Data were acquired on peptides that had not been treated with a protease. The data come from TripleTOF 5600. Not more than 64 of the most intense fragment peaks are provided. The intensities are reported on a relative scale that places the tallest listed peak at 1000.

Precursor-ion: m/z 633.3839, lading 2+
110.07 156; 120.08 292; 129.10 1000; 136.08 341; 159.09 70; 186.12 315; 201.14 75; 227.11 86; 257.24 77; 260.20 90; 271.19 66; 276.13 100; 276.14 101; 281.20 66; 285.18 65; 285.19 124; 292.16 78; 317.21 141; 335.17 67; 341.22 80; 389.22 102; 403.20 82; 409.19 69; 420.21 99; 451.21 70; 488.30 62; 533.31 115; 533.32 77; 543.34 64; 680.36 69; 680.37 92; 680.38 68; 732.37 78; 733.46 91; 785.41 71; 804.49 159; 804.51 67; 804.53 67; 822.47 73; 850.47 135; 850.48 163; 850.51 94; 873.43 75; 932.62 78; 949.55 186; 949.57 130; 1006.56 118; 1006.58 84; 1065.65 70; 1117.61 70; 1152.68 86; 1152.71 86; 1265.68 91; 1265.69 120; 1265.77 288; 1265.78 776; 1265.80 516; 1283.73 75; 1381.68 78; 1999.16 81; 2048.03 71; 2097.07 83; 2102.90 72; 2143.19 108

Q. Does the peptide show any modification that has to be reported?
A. Nope.

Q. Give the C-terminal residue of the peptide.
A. L/I, that is, leucine or isoleucine.

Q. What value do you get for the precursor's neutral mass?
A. Evaluating 2 × (m/z − 1.00728) gives 1264.753 Da.

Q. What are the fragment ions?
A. {"260.20": "y2", "317.21": "y3", "733.46": "y7", "804.49": "y8", "1152.68": "y11", "533.31": "b5", "680.38": "b6", "850.48": "b8", "949.55": "b9", "1006.58": "b10", "285.18": "y6-NH3^2", "1265.77": "p", "276.14": "int AFG", "285.19": "int VGK", "389.22": "int AFGL", "120.08": "imm(F)", "136.08": "imm(Y)"}

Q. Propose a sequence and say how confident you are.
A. LGYKAFGLVGKL (confident)

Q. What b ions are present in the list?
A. b5, b6, b8, b9 and b10.

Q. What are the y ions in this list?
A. y2, y3, y7, y8 and y11.

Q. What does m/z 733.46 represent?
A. The ion observed at m/z 733.46 is y7. It represents the last 7 residues (FGLVGKL), charge 1+.